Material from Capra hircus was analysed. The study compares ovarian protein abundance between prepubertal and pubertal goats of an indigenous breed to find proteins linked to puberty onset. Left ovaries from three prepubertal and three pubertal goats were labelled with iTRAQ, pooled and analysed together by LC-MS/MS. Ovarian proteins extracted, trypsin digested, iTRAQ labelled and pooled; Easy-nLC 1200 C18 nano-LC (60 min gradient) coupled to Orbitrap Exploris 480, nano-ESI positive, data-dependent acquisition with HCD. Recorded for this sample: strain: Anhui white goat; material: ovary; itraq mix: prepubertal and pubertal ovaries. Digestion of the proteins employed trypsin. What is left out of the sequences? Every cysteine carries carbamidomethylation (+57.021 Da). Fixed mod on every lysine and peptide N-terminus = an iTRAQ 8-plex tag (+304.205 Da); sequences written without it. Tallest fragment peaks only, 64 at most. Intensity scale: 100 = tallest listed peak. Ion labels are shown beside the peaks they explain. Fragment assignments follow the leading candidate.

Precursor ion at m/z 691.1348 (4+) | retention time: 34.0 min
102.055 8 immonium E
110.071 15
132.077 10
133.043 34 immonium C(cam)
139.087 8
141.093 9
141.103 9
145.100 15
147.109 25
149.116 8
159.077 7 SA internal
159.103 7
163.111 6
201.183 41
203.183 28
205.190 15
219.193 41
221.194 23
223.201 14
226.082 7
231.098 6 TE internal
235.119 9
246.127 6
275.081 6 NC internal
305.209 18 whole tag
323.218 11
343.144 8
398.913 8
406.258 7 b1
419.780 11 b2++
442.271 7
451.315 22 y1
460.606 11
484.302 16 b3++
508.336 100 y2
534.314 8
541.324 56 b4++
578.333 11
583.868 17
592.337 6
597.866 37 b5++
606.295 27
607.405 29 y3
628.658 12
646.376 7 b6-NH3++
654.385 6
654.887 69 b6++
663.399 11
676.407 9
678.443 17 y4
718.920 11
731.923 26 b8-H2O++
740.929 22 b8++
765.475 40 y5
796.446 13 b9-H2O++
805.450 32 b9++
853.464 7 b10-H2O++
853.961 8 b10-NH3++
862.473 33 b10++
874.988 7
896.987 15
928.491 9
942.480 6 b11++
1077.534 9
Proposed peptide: TKENINATENCISAVGK - 99%
Error: -3.9 ppm
Share of listed intensity explained: 56%
Observed mass: 2760.510 Da